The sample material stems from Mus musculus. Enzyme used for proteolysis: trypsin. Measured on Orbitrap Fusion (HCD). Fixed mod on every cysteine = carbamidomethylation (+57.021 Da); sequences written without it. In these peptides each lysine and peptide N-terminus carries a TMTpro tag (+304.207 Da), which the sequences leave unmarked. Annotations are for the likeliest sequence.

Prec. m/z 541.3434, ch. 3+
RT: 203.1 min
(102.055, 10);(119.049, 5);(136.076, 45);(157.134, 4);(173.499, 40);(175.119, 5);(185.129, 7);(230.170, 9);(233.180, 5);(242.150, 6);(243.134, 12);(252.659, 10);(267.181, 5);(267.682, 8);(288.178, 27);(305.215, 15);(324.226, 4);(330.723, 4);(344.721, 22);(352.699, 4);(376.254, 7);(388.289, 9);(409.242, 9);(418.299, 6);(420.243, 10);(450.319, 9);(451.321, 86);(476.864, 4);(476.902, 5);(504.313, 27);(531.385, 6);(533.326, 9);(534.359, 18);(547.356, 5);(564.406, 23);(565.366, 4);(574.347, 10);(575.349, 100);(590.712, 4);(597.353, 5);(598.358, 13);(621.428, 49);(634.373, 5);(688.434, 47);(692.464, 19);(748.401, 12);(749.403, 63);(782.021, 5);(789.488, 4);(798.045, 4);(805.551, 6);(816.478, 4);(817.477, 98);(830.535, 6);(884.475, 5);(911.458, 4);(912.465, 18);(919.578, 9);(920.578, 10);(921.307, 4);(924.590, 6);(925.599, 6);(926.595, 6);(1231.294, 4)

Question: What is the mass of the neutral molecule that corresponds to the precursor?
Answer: Taking the proton mass 1.00728 off the m/z and then multiplying by 3 gives 1621.008 Da.

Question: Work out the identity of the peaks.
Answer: y(1) 451.321 | y(2) 564.406 | y(3) 621.428 | y(4) 692.464 | y(5) 805.551 | b(1) 376.254 | b(2) 504.313 | b(3) 575.349 | b(4) 688.434 | b(5) 817.477 | a(3) 547.356 | internal-AL-CO 157.134 | internal-AL 185.129 | internal-LAG 242.150 | internal-LE 243.134 | immonium E 102.055 | intact tag 305.215

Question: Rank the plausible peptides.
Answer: AQALELAGLK, probability 99%

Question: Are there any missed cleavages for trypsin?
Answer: No, none.

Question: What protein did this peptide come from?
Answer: Proliferation marker protein Ki-67 (Mki67, E9PVX6), residues 2734 to 2743.